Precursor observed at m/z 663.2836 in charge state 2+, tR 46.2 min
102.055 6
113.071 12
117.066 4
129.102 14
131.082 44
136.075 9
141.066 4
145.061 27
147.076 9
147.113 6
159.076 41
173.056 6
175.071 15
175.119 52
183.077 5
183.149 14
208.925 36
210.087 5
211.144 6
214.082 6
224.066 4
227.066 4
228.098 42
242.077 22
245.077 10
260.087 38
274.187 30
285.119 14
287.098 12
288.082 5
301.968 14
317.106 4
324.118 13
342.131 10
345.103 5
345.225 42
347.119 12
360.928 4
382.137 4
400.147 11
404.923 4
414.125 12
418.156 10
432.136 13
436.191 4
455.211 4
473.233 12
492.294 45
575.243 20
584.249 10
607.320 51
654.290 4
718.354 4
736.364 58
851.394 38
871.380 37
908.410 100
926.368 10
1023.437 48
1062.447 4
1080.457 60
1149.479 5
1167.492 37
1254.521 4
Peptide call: ASSGDGDEDFAVR
Chance of being right: 99%
Chemical formula: C53H80N16O24; Share of listed intensity explained: 77%; Bonds covered: 12 of 12; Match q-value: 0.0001; Neutral mass: 1324.553 Da
Peak identities: 175.119 y1; 274.187 y2; 345.225 y3; 492.294 y4; 607.320 y5; 736.364 y6; 851.394 y7; 908.410 y8; 1023.437 y9; 1080.457 y10; 1167.492 y11; 584.249 y11^2; 1254.521 y12; 159.076 b2; 418.156 b5; 718.354 y6-H2O; 1062.447 y10-H2O; 1149.479 y11-H2O; 575.243 y11-H2O^2; 141.066 b2-H2O; 228.098 b3-H2O; 285.119 b4-H2O; 400.147 b5-H2O; 131.082 a2; 117.066 internal-SG-CO; 145.061 internal-SG; 147.076 internal-SS-CO; 173.056 internal-GD; 175.071 internal-SS; 227.066 internal-DE-H2O; 242.077 internal-SGD-H2O; 245.077 internal-DE; 260.087 internal-SGD; 288.082 internal-DGD; 345.103 internal-GDGD; 347.119 internal-SSGD; 102.055 immonium E

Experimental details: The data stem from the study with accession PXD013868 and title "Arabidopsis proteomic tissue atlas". Source organism: Arabidopsis thaliana. Experimental condition: strain: Columbia-0; genotype: wild type. The digest was prepared with trypsin. Fragmentation was carried out by HCD, with Q Exactive HF as the instrument.